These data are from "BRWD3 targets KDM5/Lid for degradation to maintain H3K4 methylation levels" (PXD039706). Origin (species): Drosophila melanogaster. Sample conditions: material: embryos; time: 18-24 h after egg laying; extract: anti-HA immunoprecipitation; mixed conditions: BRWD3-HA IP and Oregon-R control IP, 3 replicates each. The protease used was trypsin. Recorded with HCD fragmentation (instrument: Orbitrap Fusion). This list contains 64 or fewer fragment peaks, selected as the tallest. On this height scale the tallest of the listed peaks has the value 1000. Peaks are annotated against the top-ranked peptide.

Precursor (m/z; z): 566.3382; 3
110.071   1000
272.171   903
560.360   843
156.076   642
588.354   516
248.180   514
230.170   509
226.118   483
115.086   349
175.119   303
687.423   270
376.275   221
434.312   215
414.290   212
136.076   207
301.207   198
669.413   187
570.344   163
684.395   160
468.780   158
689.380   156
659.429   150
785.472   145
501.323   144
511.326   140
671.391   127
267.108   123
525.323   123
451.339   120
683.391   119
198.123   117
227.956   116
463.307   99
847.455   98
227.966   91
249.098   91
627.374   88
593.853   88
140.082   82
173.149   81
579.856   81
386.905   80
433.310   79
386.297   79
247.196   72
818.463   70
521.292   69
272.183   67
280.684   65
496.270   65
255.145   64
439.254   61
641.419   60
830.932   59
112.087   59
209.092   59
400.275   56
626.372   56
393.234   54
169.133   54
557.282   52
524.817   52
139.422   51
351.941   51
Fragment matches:
376.28	y1
463.31	y2
560.36	y3
280.68	y3++
785.47	y5
301.21	b1
400.28	b2
501.32	b3
588.35	b4
687.42	b5
272.17	y3-NH3++
671.39	y4-NH3
570.34	b4-H2O
669.41	b5-H2O
659.43	a5
230.17	whole tag
Rank 1: (+229.16)-AVTSVPQPQPSK(+229.16)
Conf.: 99%
Other possibilities: none close
Elemental formula: C70[13C]8H131N17[15N]2O22 | Calculated monoisotopic mass: 1695.9925 Da | Precursor error: +0.2 ppm | Explained intensity: 39% | Backbone bonds with an ion: 9 of 11 | Protein match: Serine/threonine-protein kinase PRP4 homolog (Prp4k, X2JAG8) | Location: 208-219 | Neutral mass: 1695.993 Da | Order not fixed by the main ion series: P6-Q7, P8-Q9